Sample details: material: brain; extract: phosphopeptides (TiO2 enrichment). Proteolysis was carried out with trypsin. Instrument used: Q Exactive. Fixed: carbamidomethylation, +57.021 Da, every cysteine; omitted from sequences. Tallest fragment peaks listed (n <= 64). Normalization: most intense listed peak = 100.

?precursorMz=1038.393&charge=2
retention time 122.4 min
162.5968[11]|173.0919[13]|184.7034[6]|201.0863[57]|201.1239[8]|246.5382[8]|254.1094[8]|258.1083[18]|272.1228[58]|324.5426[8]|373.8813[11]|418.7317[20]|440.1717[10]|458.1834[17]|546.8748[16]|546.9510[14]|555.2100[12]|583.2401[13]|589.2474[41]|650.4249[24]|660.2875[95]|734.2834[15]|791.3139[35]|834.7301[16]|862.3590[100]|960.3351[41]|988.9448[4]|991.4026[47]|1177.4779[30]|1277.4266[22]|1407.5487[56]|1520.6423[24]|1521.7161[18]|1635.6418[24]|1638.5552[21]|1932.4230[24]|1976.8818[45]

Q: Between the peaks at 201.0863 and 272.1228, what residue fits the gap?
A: The separation is 71.0365, consistent with alanine (A) at residue mass 71.0371.

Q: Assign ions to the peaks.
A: 173.0919 = a2 | 201.0863 = b2 | 254.1094 = b3-H2O | 258.1083 = int. AAD | 272.1228 = b3 | 440.1717 = b5-H2O | 458.1834 = b5 | 589.2474 = y5-H3PO4 | 660.2875 = y6-H3PO4 | 791.3139 = y7-H3PO4 | 862.3590 = y8-H3PO4 | 960.3351 = y8 | 991.4026 = y9-H3PO4 | 1177.4779 = y10-H3PO4 | 1407.5487 = y12-H3PO4 | 1520.6423 = y13-H3PO4 | 1635.6418 = y14-H3PO4

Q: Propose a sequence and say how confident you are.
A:
1. AEAADLDDWEAMAS[Phospho]DEEK - 0.99

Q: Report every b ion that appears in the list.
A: b2, b3 and b5.

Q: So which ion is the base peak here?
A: At m/z 862.3590 the ion is y8-H3PO4, which denotes the last 8 residues (AMASDEEK), charge 1+ after loss of phosphoric acid.